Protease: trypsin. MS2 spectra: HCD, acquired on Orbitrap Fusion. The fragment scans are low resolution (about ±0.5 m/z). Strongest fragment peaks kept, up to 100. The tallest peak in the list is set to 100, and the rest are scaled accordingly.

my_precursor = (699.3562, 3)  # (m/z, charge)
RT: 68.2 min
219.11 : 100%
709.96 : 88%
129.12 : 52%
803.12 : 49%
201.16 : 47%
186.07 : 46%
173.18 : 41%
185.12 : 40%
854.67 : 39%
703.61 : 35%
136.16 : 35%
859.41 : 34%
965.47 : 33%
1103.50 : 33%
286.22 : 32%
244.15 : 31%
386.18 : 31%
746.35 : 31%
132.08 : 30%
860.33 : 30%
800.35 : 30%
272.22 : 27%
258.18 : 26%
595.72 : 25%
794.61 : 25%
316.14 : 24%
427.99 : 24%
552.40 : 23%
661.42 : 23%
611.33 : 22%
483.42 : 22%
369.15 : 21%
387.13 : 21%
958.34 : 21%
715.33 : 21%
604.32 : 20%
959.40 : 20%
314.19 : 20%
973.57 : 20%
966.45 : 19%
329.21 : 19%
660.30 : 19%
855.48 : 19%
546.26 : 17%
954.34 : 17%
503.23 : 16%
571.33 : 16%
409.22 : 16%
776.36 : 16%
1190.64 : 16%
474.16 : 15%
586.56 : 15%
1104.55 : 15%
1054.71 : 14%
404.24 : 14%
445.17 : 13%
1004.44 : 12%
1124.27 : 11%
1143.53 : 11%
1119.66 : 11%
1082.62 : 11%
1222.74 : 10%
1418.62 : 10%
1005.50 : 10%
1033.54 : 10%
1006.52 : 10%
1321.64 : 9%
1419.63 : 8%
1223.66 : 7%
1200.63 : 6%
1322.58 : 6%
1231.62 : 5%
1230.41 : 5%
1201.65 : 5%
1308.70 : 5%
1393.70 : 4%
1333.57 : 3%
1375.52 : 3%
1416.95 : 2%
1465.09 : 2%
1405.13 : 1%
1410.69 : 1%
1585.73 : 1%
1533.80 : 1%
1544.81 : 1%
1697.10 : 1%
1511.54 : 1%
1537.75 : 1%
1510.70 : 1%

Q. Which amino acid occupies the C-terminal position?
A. R, that is, arginine.

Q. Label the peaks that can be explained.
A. y2 +PR (272.22), y3 +H (409.22), y4 +H (546.26), y6 +SL (746.35), y7 +L (859.41), y9 +PF (1103.50), y9(2+) (552.40), y10 +S (1190.64), y10(2+) (595.72), y11 +M (1321.64), y11(2+) (661.42), y12 +P (1418.62), y12(2+) (709.96), y13(2+) +W (803.12), b2 +AG (129.12), b4 +SL (329.21), b14(2+) (776.36), b5-H2O (474.16), b6-H2O (660.30), Imm-Y (136.16), y9 M+1 (1104.55), y11 M+1 (1322.58), y12 M+1 (1419.63)

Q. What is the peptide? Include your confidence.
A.
* AGSLYWPMSPFLSLHHPR, confident, 99%